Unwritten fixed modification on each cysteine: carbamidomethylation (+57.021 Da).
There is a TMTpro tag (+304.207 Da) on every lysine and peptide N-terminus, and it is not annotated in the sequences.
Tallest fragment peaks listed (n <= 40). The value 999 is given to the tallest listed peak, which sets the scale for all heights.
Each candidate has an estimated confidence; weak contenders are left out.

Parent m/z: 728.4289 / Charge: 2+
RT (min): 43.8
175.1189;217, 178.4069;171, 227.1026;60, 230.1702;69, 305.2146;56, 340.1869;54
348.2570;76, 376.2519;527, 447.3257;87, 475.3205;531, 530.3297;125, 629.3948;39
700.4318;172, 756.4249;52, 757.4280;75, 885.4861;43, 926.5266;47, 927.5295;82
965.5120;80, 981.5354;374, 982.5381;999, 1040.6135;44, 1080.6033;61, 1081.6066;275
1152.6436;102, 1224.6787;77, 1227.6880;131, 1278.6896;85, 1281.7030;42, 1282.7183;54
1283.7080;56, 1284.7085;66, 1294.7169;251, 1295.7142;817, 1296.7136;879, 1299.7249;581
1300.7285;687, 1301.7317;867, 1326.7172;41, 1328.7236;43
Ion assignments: 175.12: y1 +R, 530.33: y4 +LLE, 756.42: y6 +PE, 981.54: y9 +PGA, 1080.60: y10 +V, 376.25: b1 +A, 475.32: b2 +V, 629.39: b4 +PG, 700.43: b5 +A, 926.53: b7 +PE, 348.26: a1, 447.33: a2, 340.19: int PEL, 305.21: intact tag
What it could be:
#1 AVPGAPELLER: firm
Modified residues: only the fixed ones
Matched intensity: 27%
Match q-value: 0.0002
Protein: Chronophin (PDXP, Q96GD0)
Residues: 36-46
Precursor neutral mass: 1454.843 Da

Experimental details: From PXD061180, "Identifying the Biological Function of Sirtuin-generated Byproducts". Species: Homo sapiens. Sample conditions: strain: HCT116; material: cell lysate; extract: soluble fraction after 48-58 °C heat gradient; multiplexed treatments: water control, O-acetyl-ADP-ribose, ADP-ribose, nicotinamide, NAD, AMP (1 mM each). The digestion used trypsin. Mass spectrometer Orbitrap Fusion Lumos, fragmentation HCD.